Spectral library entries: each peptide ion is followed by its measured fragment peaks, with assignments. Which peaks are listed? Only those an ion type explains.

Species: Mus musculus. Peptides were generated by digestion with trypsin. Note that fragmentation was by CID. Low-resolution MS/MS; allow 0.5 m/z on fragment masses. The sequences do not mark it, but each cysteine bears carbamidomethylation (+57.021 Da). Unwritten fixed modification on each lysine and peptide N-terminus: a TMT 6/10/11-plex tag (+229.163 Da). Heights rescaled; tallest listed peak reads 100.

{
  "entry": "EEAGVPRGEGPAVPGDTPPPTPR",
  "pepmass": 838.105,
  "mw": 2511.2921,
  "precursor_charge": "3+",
  "mzs": [359.33, 488.31, 489.32, 559.24, 578.03, 606.35, 616.35, 664.31, 665.40, 690.66, 715.38, 716.31, 740.17, 747.33, 765.36, 766.39, 832.37, 874.79, 925.25, 1034.45, 1035.61, 1121.35, 1358.59, 1478.68, 1479.67],
  "intensities": [3, 4, 2, 2, 17, 6, 3, 8, 4, 12, 8, 3, 33, 2, 38, 17, 10, 100, 10, 14, 10, 3, 3, 2, 2],
  "ion": ["b1", "b2", "b2 13C", "b3", "b9(2+)", "b10(2+)", "b4", "y6", "y6 13C", "b12(2+)", "b5", "b5 13C", "b13(2+)", "y7-18", "y7", "y7 13C", "precursor-18(3+)", "b16(2+)", "b17(2+)", "y10", "y10 13C", "b21(2+)", "y14", "b13", "b13 13C"]
}
Confidence in the match: 99%

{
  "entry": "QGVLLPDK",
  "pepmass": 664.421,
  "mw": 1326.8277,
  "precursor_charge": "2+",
  "mzs": [330.18, 358.22, 376.19, 377.12, 415.24, 473.19, 486.17, 514.17, 588.18, 589.24, 627.23, 628.18, 655.44, 701.23, 740.24, 741.15, 814.35, 952.44, 970.36, 971.37],
  "intensities": [5, 16, 96, 7, 10, 4, 9, 40, 100, 8, 43, 6, 57, 29, 89, 12, 39, 89, 29, 5],
  "ion": ["a1", "b1 or y1-18", "y1", "y1 13C", "b2", "y2-18", "a3", "b3", "y3", "y3 13C", "b4", "b4 13C", "precursor-18(2+)", "y4", "b5", "b5 13C", "y5", "b7", "y7", "y7 13C"]
}
Confidence in the match: 99%

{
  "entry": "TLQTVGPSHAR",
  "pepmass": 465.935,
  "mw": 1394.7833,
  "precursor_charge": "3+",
  "mzs": [284.26, 312.88, 362.32, 377.88, 383.24, 386.82, 406.24, 412.55, 415.40, 444.35, 445.51, 460.01, 470.25, 567.19, 568.17, 572.25, 573.20, 611.38, 624.23, 625.23, 655.24, 673.25, 674.25, 723.44, 772.32, 773.29],
  "intensities": [24, 62, 18, 47, 5, 11, 11, 12, 19, 27, 8, 97, 4, 47, 10, 21, 4, 4, 100, 20, 27, 39, 9, 11, 19, 6],
  "ion": ["y5(2+)", "y6(2+)", "y7(2+)", "b5-18(2+)", "y3", "b5(2+)", "b6-18(2+)", "y8(2+)", "b6(2+)", "b2", "b2 13C", "precursor-18(3+)", "y4", "y5", "y5 13C", "b3", "b3 13C", "b10(2+)", "y6", "y6 13C", "b4-18", "b4", "b4 13C", "y7", "b5", "b5 13C"]
}
Confidence in the match: 99%